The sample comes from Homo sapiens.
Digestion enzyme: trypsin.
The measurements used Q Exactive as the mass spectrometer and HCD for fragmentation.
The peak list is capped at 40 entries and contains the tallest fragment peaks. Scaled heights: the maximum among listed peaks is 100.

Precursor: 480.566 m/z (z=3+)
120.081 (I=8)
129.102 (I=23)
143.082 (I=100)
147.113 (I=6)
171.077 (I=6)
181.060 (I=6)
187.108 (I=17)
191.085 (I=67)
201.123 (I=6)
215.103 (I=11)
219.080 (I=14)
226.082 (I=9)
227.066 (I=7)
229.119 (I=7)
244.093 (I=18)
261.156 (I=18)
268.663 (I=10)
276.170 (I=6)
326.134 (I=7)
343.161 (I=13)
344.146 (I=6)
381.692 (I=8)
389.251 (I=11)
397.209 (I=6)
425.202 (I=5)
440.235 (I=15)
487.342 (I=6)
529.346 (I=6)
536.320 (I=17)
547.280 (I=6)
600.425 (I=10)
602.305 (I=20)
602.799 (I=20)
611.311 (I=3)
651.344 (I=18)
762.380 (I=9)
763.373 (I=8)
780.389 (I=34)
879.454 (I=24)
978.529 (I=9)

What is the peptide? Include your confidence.
SMQDVVEDFKNK [0.99]

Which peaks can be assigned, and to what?
120.081 → imm. F
129.102 → y1-H2O
147.113 → y1
187.108 → int DV-CO
191.085 → a2
201.123 → int VE-CO
215.103 → int DV
219.080 → b2
229.119 → int VE
244.093 → int QD
261.156 → y2
268.663 → y4²⁺
276.170 → int FK
326.134 → int VED-H2O
343.161 → int QDV
344.146 → int VED
381.692 → y6-H2O²⁺
389.251 → y3
440.235 → y7²⁺
536.320 → y4
547.280 → y9²⁺
602.305 → y10-H2O²⁺
602.799 → y10-NH3²⁺
611.311 → y10²⁺
651.344 → y5
762.380 → y6-H2O
780.389 → y6
879.454 → y7
978.529 → y8

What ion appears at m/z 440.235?
The ion at m/z 440.235 is y7²⁺, corresponding to the last 7 residues (VEDFKNK), charge 2+.

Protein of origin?
Keratin, type II cytoskeletal 7 (KRT7, P08729), residues 168 to 179.

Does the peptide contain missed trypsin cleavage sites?
n = 1; after K10.